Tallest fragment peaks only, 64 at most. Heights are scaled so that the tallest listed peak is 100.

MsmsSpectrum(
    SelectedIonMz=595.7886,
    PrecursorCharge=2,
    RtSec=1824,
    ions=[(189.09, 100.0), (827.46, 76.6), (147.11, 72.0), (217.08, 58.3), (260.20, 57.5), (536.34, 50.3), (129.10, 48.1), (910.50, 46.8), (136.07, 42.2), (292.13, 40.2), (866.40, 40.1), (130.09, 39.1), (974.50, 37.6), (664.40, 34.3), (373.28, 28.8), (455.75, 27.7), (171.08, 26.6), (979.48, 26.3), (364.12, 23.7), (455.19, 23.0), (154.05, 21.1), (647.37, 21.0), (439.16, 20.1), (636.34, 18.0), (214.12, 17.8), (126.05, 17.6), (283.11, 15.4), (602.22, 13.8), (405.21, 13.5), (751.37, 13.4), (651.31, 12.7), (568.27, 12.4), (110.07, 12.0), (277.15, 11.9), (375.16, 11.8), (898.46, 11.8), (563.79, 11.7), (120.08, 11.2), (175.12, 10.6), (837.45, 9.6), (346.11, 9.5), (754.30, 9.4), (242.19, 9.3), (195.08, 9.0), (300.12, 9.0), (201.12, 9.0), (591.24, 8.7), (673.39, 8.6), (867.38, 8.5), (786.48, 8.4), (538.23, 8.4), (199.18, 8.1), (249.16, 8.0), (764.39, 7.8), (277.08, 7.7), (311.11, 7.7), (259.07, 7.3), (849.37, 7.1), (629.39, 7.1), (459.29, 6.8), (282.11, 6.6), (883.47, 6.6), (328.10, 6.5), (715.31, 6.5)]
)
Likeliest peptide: SEM(ox)YQYLLK (confidence 99%)
Modified residues: oxidation on M3; Calculated mass: 1189.5689 Da; Mass error: -5.3 ppm; Cleavages seen: 7 of 8; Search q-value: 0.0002; Protein: UDP-N-acetylmuramoyl-tripeptide--D-alanyl-D-alanine ligase (murF, A5FJN0); Residues: 193-201; Species: Flavobacterium johnsoniae; Measured neutral mass: 1189.563 Da
Fragment annotation: 129.10 [y1-18], 130.09 [y1-17], 136.07 [imm(Y)], 147.11 [y1], 189.09 [a2], 217.08 [b2], 242.19 [y2-18], 249.16 [int(YL-28)], 259.07 [int(EM(ox)-18)], 260.20 [y2], 277.08 [int(EM(ox))], 277.15 [int(YL)], 283.11 [int(M(ox)Y-28)], 292.13 [int(YQ)], 300.12 [b3-64], 311.11 [int(M(ox)Y)], 346.11 [b3-18], 364.12 [b3], 373.28 [y3], 405.21 [int(QYL)], 439.16 [int(M(ox)YQ)], 455.19 [int(YQY)], 536.34 [y4], 563.79 [p-64^2], 568.27 [int(YQYL)], 591.24 [b5-64], 602.22 [int(M(ox)YQY)], 647.37 [y5-17], 664.40 [y5], 754.30 [b6-64], 827.46 [y6], 867.38 [b7-64], 910.50 [y7-64], 974.50 [y7]

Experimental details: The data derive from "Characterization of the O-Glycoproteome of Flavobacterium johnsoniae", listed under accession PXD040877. Material from Flavobacterium johnsoniae UW101 was analysed. Experimental condition: strain: UW101; material: soluble fraction; extract: SDS-PAGE gel bands, trypsin digest. Protein digestion was performed with trypsin. The instrument was Orbitrap Fusion Lumos.